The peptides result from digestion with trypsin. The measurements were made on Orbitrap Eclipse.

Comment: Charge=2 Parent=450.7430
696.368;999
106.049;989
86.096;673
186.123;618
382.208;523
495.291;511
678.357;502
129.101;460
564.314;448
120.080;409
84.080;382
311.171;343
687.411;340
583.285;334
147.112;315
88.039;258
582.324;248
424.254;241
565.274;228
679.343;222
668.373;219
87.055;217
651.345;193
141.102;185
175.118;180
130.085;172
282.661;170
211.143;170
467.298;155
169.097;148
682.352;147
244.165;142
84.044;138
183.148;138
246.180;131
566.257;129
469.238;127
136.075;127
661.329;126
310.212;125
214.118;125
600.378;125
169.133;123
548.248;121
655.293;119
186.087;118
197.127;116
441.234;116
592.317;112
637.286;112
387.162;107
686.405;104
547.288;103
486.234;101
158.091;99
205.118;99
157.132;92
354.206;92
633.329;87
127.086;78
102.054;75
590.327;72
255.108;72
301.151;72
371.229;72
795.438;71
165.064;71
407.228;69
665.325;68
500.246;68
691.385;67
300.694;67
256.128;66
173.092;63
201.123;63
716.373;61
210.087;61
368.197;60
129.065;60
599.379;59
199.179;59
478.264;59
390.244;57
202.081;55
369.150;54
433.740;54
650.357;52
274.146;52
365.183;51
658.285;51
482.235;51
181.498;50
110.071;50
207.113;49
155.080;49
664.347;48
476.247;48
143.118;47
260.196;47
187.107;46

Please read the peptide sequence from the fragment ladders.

Since the precursor at m/z 450.7430 has charge 2+, its neutral mass is 899.471 Da.

b series, reading in from the N-terminus, initial value a proton (1.007):
b2 211.143: +210.136 = perhaps L/I + P (order unknown)
b3 310.212: +99.069 = V
b4 424.254: +114.042 = N
b5 495.291: +71.037 = A
b6 582.324: +87.033 = S
b7 696.368: +114.044 = N
b8 795.438: +99.070 = V
Last b ion to MH+ minus water: 87.03 = S

Reading, N- to C-terminus: [210.136 Da]VNASNVS (unresolved stretches are given as masses).

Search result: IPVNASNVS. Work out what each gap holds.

Gap 210.136 -> IP (210.137)
Total: 899.471 Da calculated, 899.471 Da from the precursor.

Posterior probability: 98%
Marked peaks:
86.096,Imm-L/I
87.055,Imm-N
88.039,y1-H2O
106.049,y1
183.148,a2
187.107,y2-H2O
205.118,y2
211.143,b2
301.151,y3-H2O
310.212,b3
311.171,int(PVN)
382.208,int(PVNA)
387.162,int(NASN)
407.228,b4-NH3
424.254,b4
467.298,a5
469.238,int(PVNAS)
478.264,b5-NH3
495.291,b5
564.314,b6-H2O
582.324,b6
583.285,int(PVNASN)
668.373,a7
678.357,b7-H2O
679.343,b7-NH3
696.368,b7
795.438,b8